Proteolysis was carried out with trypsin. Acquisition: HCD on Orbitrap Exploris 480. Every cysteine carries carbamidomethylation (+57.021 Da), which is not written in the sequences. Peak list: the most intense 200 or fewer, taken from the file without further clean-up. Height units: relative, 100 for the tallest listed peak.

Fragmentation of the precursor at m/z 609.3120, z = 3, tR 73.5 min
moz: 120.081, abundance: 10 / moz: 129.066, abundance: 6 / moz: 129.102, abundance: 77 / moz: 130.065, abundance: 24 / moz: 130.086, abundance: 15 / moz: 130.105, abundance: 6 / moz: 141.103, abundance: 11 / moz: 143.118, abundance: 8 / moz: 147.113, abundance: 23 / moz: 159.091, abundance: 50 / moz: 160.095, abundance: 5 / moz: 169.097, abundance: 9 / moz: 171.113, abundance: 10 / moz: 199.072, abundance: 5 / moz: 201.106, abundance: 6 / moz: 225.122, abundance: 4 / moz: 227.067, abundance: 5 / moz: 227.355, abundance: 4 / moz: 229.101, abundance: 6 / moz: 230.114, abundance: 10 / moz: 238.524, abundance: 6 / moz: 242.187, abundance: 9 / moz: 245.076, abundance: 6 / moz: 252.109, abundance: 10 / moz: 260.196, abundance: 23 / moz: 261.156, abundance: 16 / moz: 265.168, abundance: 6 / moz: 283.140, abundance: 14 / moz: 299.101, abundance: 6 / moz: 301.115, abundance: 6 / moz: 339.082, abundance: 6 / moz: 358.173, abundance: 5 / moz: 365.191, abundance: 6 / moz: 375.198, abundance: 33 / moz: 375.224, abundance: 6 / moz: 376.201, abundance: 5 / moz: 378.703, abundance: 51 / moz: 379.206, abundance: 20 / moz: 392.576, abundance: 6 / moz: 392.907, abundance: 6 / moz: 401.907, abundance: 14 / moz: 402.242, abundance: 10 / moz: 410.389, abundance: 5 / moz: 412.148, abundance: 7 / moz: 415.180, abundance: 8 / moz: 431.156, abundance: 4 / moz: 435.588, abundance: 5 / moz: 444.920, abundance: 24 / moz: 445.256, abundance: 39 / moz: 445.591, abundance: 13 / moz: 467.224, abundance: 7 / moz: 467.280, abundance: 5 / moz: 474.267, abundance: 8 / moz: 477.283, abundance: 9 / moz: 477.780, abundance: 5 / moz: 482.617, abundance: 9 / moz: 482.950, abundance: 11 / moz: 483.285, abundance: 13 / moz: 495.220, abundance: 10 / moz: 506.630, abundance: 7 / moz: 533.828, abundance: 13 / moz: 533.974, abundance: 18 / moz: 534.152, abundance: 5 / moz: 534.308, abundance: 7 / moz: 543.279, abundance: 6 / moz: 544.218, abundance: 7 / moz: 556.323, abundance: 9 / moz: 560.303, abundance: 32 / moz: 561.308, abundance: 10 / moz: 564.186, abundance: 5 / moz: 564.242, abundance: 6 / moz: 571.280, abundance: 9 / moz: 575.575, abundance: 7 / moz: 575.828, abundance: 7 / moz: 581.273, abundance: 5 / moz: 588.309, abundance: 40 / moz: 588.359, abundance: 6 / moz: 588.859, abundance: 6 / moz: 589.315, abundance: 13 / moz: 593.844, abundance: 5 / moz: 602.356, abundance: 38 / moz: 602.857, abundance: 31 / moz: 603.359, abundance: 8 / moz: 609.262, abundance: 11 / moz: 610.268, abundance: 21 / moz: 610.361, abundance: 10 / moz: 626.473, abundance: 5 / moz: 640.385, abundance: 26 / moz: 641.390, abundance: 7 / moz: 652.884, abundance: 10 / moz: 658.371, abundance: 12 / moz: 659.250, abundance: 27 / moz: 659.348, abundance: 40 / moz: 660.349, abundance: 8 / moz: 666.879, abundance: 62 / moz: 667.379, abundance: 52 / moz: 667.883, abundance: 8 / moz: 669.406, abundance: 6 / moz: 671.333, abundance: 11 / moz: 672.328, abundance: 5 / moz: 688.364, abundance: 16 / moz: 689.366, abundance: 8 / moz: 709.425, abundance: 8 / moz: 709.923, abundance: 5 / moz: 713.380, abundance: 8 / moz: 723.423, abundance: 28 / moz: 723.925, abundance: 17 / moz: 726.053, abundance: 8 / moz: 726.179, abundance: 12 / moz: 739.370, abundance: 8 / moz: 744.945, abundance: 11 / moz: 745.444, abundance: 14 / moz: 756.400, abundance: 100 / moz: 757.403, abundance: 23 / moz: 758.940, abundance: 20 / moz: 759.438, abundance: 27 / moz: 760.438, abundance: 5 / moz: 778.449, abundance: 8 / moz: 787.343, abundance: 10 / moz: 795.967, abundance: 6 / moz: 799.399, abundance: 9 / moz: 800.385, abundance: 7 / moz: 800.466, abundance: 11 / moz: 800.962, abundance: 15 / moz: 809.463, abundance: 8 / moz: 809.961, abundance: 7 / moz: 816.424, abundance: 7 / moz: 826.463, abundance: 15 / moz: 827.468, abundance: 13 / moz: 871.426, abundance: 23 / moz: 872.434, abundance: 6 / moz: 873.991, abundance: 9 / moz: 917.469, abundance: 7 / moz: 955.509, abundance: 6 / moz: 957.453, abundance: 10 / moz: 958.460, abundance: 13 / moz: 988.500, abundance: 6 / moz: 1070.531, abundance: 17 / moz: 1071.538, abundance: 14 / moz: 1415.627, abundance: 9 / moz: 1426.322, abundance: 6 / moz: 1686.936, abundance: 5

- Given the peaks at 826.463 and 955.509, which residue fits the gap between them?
  The step is 129.046; glutamate (E) has residue mass 129.043 and matches it.

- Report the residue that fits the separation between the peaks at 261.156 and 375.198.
  The residue mass of asparagine (N) is 114.043, which matches the gap of 114.042.

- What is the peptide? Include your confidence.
  LGIKPMWEDPANVNGGK
Chance of being right: 99%

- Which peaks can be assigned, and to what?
  y8 (756.40); y1-18 (129.10); y8^2+ (378.70); W immonium (159.09); y7 (659.35); y6 (588.31); y4 (375.20); internal PMWED (659.25); b6 (640.39); y9 (871.43); y8 isotope (757.40); y1 (147.11); y8^2+ isotope (379.21); b9 (1070.53); y3 (261.16); b7 (826.46); y1-17 (130.09); internal PAN (283.14); b9 isotope (1071.54); y6 isotope (589.32); b7 isotope (827.47); b2 (171.11); y6-17 (571.28); y7 isotope (660.35); a2 (143.12); internal PMW (415.18); y5 (474.27); y8-17 (739.37); b6 isotope (641.39); internal PMWE (544.22); y9 isotope (872.43); b8 (955.51); y1-18 isotope (130.11); y4 isotope (376.20); y4-17 (358.17); W immonium isotope (160.10); internal WED (431.16)

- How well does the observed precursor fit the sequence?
  The error is -2.8 ppm, given a calculated m/z of 609.3137.